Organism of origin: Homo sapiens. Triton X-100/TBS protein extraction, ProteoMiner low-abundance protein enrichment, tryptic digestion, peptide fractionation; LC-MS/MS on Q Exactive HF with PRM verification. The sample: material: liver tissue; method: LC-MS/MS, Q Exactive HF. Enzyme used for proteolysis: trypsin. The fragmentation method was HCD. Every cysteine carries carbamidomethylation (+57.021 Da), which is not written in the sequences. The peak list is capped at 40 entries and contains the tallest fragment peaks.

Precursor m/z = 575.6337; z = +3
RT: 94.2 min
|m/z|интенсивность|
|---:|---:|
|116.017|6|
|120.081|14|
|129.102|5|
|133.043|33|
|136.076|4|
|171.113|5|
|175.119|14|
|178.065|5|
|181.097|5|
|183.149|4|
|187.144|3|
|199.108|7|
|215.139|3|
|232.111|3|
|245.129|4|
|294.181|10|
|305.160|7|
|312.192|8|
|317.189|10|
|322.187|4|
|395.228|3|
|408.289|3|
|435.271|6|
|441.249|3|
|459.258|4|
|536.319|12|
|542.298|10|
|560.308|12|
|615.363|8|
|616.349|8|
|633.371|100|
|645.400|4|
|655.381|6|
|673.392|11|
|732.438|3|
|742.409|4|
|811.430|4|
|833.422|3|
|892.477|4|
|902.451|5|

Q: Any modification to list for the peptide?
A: No reportable modification.

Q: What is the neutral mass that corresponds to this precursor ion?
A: 1723.879 Da = 3 × (m/z − 1.00728).

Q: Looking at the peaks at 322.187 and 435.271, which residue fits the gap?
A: Observed 113.084, residue mass 113.084, matched to leucine or isoleucine (L/I).

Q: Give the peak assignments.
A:
175.12 y1 +R
322.19 y2 +F
435.27 y3 +I
536.32 y4 +T
633.37 y5 +P
317.19 y5^2
732.44 y6 +V
892.48 y7 +C
245.13 b2 +FP
459.26 b4 +IT
560.31 b5 +T
673.39 b6 +L
833.42 b7 +C
305.16 y2-NH3
615.36 y5-H2O
616.35 y5-NH3
441.25 b4-H2O
542.30 b5-H2O
655.38 b6-H2O
645.40 a6
171.11 int(PT-CO)
181.10 int(PT-H2O)
187.14 int(IT-CO)
199.11 int(PT)
215.14 int(IT)
294.18 int(PIT-H2O)
312.19 int(PIT)
120.08 F immonium
133.04 C(cam) immonium

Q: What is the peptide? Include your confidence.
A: FPITTLCCVPTIFR
Assignment confidence: 0.99

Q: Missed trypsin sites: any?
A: The peptide contains none.

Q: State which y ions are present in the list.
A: y1, y2, y3, y4, y5, y6 and y7.

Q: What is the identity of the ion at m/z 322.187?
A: At m/z 322.187: y2, corresponding to the last 2 residues (FR), charge 1+.